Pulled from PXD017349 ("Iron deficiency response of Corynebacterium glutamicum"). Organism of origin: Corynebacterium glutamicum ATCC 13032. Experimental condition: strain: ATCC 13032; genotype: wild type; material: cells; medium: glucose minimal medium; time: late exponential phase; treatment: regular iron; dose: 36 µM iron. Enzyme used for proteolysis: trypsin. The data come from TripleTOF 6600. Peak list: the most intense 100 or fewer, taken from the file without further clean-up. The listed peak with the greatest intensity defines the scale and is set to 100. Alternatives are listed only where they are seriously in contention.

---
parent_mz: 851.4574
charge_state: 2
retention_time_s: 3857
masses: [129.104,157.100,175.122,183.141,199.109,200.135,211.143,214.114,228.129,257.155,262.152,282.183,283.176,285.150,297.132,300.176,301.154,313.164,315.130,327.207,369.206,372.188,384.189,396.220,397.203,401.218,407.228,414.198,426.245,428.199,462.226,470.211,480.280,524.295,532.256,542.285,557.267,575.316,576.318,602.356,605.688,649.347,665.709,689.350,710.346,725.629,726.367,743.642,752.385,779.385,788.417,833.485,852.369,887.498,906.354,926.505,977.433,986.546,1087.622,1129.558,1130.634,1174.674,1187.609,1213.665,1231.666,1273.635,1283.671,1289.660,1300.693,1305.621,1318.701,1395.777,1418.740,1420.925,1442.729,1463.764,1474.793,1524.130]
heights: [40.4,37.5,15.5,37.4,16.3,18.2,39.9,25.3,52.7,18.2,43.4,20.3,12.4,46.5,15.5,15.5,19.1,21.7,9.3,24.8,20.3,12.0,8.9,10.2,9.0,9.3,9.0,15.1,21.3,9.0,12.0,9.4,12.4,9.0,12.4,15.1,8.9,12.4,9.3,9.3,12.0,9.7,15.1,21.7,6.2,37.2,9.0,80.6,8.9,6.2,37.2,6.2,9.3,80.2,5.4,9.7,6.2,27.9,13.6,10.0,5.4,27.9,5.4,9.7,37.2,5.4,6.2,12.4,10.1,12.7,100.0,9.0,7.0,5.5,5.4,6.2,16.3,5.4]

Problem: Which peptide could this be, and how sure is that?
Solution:
  GVAGVSGSTVVVNLAESR	0.99

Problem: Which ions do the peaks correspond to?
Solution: 129.104 (a2), 157.100 (b2), 175.122 (y1), 262.152 (y2), 301.154 (int(GVSG)), 462.226 (y4), 575.316 (y5), 576.318 (y5 13C), 689.350 (y6), 788.417 (y7), 887.498 (y8), 986.546 (y9), 1087.622 (y10), 1213.665 (y12-H2O), 1231.666 (y12), 1300.693 (y13-H2O), 1318.701 (y13), 1474.793 (y15)

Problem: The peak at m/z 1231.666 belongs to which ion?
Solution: m/z 1231.666 is due to y12, that is, the last 12 residues (GSTVVVNLAESR), charge 1+.